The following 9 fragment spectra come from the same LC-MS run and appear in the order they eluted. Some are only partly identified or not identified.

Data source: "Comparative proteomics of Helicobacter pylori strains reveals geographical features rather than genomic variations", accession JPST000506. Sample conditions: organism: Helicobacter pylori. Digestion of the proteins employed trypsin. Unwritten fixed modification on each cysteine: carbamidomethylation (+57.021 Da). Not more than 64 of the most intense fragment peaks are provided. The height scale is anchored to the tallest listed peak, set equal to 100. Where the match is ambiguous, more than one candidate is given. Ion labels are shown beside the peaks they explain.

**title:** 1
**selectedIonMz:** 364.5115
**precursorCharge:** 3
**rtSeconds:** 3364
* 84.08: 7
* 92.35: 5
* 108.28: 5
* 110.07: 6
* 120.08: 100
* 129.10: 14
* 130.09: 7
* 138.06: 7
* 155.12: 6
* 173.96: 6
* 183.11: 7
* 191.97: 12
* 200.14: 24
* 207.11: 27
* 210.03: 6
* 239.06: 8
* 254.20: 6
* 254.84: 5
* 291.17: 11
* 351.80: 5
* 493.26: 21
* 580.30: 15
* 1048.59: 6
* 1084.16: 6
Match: no confident match

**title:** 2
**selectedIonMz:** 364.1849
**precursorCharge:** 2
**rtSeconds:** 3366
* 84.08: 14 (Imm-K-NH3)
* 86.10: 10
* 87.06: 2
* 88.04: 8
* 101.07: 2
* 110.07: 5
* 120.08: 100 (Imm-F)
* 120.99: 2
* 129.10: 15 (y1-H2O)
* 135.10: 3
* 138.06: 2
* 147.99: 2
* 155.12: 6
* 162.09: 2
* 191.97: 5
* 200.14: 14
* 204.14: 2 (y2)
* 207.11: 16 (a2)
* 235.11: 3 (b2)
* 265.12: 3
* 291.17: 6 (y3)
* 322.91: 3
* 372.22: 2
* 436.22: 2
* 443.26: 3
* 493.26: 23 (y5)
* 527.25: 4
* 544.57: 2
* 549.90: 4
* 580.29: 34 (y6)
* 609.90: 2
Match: FSTTSGK
Match confidence: tentative, 45%
Alternatives: none in contention

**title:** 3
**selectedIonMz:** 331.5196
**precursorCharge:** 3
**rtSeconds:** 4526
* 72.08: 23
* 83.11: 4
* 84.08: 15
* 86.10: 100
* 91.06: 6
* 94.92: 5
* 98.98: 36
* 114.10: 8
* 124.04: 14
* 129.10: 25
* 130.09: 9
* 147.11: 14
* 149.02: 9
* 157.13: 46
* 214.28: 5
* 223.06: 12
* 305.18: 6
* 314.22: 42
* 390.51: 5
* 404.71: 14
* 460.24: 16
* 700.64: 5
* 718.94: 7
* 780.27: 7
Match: not identified

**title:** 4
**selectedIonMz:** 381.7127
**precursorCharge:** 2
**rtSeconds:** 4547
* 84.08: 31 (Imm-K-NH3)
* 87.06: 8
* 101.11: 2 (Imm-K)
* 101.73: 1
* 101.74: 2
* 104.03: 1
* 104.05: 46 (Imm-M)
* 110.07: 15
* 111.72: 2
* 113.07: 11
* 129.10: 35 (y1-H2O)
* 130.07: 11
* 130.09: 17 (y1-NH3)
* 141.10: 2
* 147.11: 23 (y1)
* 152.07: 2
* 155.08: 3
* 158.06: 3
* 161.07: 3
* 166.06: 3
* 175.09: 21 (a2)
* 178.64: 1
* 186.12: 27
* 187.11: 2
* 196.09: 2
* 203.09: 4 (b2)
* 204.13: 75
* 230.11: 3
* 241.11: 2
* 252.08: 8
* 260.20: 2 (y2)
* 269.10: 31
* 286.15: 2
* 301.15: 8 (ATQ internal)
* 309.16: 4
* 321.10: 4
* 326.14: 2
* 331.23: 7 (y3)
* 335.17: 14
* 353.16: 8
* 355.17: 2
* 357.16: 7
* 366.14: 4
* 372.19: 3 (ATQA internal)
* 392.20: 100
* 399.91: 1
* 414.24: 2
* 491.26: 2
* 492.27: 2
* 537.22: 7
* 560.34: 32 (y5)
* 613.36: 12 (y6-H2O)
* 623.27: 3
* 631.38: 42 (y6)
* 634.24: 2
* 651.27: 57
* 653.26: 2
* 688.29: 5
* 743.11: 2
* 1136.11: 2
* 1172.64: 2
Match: MATQALK
Match confidence: leaning, 75%
Alternatives: none in contention

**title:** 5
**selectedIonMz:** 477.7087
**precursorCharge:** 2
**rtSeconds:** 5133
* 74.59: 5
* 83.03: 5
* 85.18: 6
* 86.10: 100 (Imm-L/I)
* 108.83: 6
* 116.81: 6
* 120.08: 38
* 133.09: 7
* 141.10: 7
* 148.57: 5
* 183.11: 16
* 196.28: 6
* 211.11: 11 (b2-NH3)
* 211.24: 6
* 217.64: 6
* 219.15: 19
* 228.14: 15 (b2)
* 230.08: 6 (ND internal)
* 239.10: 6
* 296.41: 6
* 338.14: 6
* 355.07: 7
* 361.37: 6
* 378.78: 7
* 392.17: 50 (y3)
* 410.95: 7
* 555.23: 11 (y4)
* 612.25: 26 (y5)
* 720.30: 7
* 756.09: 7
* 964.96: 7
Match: LNDGYGCR
Match confidence: leaning, 80%
Alternatives: none in contention

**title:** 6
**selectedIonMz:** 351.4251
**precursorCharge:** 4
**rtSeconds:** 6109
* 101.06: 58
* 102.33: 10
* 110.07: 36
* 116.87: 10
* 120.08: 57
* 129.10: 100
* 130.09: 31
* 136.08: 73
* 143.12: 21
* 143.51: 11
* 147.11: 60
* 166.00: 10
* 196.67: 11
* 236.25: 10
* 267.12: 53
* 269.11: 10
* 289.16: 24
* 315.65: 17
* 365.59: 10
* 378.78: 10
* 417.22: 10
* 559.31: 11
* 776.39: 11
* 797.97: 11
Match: unknown

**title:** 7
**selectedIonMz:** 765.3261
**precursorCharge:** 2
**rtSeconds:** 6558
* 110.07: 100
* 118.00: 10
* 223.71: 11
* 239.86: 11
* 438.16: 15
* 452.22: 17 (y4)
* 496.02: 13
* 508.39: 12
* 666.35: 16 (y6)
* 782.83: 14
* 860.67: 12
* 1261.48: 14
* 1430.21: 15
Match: GANM[Oxidation]ESEETIASM[Oxidation]K
Match confidence: tentative, 60%
Alternatives: none in contention

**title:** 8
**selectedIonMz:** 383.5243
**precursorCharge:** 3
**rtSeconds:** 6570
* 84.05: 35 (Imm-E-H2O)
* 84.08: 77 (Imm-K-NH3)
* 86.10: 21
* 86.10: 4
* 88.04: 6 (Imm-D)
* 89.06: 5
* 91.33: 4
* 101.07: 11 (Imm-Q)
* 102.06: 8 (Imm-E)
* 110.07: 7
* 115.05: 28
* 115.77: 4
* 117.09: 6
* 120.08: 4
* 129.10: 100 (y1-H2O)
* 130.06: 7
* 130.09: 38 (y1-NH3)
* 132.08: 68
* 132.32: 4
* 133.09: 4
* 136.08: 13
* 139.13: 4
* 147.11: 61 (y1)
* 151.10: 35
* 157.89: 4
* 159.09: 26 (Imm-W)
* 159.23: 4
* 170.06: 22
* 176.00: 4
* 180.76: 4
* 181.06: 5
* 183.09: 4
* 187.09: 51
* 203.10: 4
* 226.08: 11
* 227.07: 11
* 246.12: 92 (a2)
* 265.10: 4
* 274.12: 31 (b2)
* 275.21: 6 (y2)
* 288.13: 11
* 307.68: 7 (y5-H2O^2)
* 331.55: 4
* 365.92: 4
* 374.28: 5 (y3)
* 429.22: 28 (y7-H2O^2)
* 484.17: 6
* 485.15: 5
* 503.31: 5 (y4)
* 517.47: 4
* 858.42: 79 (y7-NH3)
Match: SWQDEEVKK
Match confidence: fairly confident, 85%
Alternatives: none in contention
Modifications: none; Order not shown by the fragments: S1-W2, Q3-E5

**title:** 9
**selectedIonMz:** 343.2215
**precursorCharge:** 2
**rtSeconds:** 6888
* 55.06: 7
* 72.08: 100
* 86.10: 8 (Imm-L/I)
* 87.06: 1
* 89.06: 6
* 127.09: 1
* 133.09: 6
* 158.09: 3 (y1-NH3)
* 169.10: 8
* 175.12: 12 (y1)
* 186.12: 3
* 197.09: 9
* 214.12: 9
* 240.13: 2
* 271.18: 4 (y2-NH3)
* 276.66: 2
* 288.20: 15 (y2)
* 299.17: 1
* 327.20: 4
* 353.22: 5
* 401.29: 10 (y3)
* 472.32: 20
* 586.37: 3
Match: GIGGILR
Match confidence: tentative, 50%
Alternatives: none in contention